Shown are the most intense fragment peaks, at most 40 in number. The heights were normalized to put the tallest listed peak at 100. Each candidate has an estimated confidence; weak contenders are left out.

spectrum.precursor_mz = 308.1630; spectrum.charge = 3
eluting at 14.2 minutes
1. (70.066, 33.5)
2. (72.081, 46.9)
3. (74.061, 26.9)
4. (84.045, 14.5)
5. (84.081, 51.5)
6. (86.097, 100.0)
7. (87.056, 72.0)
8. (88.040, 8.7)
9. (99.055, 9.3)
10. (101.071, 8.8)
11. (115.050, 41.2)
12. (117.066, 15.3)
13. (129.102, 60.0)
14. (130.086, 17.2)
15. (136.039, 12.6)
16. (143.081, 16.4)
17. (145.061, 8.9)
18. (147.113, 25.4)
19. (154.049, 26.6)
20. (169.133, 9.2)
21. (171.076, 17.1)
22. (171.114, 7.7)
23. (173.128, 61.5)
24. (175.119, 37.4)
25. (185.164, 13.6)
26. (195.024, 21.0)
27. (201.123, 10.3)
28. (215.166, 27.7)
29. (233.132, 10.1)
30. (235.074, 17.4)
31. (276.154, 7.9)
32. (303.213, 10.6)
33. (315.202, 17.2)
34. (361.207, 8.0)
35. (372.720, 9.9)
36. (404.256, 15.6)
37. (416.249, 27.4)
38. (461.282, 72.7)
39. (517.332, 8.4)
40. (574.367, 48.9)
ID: GGSM[+15.9949]LGTKR 99%
Mass error: -3.3 ppm
Share of listed intensity explained: 44%
Species: Homo sapiens
Neutral mass: 921.467 Da
Stretches of unproven order: G6-T7
Fragment annotation: [(175.119, "y1"), (303.213, "y2"), (461.282, "y4"), (574.367, "y5"), (361.207, "y6++"), (115.050, "b2"), (87.056, "a2"), (74.061, "immonium T"), (84.081, "immonium K-NH3"), (86.097, "immonium L/I")]

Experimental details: Organism: Homo sapiens. The sample: material: activated CD4+ T cells; clinical group: healthy; extract: anti-V5 immunoprecipitation, in-gel tryptic digest. Proteins were cut into peptides with trypsin. The peptide ions were fragmented by HCD; the mass spectrometer was Q Exactive HF.